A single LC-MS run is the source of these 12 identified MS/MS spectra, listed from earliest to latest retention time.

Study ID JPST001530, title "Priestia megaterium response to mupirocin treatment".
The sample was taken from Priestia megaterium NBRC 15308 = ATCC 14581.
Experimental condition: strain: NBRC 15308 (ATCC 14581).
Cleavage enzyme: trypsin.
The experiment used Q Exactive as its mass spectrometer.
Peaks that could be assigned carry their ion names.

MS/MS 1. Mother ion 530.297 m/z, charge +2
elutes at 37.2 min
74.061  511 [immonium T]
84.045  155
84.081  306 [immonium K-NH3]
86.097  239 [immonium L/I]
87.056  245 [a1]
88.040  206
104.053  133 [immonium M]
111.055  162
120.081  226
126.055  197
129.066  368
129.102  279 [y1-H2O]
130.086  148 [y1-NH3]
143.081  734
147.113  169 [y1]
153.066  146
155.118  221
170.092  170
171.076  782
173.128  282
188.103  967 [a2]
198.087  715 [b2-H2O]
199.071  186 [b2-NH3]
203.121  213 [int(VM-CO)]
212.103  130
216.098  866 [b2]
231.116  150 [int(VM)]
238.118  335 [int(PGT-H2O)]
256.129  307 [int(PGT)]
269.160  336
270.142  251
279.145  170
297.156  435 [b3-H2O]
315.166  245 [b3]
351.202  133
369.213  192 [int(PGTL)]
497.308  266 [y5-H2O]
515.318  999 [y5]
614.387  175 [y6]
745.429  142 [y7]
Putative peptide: NTVMVPGTLK (confidence 0.99)

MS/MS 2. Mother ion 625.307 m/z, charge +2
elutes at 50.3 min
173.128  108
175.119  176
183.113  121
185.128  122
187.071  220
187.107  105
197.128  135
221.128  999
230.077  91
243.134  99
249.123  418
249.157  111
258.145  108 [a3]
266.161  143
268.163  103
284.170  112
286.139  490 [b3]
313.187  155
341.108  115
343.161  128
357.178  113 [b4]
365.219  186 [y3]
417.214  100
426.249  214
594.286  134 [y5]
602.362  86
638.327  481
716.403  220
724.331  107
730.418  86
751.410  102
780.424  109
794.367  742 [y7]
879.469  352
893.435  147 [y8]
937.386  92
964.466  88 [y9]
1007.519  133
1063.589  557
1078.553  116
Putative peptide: GLDAVAENDFAK (confidence 0.90)

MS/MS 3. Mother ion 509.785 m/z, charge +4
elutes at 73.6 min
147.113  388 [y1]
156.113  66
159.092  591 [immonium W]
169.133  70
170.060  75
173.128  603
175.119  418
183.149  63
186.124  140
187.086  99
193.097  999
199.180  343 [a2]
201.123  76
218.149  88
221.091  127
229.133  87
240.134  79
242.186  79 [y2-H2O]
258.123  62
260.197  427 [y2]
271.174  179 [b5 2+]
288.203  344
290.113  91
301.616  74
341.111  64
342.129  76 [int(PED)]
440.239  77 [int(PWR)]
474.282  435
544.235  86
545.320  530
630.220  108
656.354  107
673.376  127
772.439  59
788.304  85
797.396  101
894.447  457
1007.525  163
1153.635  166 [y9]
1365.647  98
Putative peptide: LIGKENDLPWRLPEDLK (confidence 0.90)

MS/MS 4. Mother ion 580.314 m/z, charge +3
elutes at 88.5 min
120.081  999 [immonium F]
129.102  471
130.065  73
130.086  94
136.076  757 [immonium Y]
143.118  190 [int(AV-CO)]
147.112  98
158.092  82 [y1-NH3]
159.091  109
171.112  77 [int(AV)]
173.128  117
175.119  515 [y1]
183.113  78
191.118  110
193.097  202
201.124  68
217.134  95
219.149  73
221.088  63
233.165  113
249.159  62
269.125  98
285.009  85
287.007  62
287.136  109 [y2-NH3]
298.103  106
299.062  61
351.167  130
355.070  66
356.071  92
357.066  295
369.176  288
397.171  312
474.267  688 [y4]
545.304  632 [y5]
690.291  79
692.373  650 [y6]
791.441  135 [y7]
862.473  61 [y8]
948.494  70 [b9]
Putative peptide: KLPFGNGYAVFAGLER (confidence 0.90)

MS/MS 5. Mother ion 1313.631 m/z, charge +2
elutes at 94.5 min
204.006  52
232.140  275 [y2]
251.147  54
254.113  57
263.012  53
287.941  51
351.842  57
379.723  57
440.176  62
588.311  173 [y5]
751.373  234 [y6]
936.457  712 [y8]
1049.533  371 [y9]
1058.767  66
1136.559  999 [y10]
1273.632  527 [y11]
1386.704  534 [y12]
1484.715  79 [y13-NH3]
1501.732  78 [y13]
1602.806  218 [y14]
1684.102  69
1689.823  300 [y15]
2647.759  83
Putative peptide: GIYPSSANFSTDLHSLGQYVQEGR (confidence 0.90)

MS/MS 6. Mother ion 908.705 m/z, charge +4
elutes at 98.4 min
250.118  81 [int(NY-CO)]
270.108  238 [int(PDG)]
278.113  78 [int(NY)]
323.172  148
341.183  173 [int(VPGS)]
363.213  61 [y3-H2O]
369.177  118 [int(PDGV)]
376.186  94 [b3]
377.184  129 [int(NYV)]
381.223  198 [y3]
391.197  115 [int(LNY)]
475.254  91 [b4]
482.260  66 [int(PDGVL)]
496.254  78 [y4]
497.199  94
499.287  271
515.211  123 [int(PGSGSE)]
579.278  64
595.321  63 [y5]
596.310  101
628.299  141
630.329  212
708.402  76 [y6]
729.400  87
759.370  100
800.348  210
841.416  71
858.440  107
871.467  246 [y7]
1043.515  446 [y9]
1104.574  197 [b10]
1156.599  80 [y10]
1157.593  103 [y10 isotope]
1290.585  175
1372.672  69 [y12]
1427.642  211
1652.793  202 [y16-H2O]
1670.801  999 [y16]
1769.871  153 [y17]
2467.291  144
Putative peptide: FVEVMKEAGLPDGVLNYVPGSGSEIGDYLVDHPK (confidence 0.90)

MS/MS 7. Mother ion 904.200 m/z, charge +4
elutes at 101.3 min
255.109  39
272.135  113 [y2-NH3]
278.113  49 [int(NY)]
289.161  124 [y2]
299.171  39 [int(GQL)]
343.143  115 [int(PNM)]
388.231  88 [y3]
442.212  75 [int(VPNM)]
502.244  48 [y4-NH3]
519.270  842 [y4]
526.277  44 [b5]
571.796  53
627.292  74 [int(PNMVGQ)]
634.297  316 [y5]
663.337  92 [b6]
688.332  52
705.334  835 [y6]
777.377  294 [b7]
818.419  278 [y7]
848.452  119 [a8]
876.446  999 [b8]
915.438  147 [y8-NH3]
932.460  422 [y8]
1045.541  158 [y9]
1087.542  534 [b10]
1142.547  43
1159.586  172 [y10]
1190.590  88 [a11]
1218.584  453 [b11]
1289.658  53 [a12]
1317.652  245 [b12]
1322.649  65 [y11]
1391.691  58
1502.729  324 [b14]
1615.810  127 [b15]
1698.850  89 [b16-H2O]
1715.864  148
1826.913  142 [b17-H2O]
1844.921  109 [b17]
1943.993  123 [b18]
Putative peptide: VAAFHHNVPNMVGQLTQVFSNYNLNIADMVNR (confidence 0.99)

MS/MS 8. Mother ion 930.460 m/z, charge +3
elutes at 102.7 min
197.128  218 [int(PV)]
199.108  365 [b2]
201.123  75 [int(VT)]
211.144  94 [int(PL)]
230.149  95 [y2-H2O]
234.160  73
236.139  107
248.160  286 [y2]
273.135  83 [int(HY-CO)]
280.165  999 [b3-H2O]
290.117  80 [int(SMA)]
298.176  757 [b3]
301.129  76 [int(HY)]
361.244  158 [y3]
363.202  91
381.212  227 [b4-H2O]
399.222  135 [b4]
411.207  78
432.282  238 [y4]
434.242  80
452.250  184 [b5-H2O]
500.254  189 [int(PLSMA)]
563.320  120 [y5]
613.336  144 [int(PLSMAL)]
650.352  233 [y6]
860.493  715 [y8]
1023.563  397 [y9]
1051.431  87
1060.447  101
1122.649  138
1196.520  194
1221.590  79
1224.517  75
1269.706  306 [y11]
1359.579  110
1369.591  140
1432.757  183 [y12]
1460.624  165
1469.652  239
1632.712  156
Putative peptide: TPVTATSGGFWDHYFVYPLSMALTK (confidence 0.99)

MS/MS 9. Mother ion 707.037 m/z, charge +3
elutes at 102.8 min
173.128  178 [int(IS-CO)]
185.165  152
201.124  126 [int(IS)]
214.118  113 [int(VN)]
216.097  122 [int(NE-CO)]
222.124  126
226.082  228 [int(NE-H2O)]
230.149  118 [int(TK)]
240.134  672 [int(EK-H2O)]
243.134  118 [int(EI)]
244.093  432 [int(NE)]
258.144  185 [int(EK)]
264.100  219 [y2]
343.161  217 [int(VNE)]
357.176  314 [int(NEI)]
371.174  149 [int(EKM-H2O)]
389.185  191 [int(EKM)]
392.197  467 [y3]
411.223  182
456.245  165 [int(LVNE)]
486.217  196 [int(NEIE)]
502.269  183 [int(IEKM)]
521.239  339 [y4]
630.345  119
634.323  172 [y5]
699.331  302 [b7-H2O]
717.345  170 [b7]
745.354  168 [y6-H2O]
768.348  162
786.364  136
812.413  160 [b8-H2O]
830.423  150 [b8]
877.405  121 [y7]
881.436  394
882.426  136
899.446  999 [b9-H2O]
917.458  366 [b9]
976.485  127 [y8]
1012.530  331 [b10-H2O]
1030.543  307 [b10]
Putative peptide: EATKTDAISILVNEIEKMN (confidence 0.99)

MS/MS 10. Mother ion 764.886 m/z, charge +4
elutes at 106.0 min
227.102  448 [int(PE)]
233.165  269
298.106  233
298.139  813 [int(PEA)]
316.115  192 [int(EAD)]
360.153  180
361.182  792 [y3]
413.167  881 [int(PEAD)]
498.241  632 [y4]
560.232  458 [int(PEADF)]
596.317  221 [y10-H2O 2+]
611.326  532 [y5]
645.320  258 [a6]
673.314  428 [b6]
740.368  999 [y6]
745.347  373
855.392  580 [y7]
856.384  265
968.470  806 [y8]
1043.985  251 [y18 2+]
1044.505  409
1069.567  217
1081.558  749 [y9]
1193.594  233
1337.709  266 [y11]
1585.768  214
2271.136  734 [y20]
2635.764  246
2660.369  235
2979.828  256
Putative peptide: IPEADFIAIGEGEETFKQLLDELHGER (confidence 0.90)

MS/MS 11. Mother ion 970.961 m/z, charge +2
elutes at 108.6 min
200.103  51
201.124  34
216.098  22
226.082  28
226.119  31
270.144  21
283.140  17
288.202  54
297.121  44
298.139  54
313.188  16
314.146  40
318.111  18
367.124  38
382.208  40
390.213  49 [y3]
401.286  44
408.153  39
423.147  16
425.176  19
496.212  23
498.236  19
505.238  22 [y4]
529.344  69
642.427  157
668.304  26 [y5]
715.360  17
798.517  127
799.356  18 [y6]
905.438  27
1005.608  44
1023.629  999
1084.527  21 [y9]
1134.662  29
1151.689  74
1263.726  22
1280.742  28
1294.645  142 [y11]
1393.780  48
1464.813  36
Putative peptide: EGESLMPILTAMYDWGK (confidence 0.90)

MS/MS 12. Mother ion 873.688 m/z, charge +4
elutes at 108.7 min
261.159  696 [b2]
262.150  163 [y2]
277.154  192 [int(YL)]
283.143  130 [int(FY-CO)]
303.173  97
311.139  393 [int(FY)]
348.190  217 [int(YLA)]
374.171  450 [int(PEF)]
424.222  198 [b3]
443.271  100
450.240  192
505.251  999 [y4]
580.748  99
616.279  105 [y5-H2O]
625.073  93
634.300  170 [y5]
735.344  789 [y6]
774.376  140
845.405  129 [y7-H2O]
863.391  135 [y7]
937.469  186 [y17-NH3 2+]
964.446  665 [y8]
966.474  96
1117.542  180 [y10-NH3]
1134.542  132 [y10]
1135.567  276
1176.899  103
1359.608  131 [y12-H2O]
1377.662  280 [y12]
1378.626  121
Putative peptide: IFYLAMAPEFFGTIASNLKNEGLTQTEGWSR (confidence 0.90)